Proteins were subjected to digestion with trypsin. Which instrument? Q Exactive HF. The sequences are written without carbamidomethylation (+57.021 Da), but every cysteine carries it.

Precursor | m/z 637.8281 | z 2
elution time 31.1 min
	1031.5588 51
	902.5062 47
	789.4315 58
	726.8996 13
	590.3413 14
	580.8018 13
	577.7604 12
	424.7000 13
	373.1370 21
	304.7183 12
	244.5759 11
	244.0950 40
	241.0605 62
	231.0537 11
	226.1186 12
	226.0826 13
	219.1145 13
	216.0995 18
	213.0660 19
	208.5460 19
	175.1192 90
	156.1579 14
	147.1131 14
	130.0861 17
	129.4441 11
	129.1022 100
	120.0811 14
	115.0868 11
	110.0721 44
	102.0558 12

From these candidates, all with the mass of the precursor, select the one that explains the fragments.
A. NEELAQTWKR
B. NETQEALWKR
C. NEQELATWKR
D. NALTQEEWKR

A fits best.

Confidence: 0.99
Fragment ions:
- 175.1192: y1+
- 789.4315: y6+
- 1031.5588: y8+
- 902.5062: y7+
- 244.0950: b2+
- 373.1370: b3+
- 216.0995: a2+
- 590.3413: y4+
- 226.0826: b2-H2O+
- 580.8018: y9++
- 102.0558: immonium E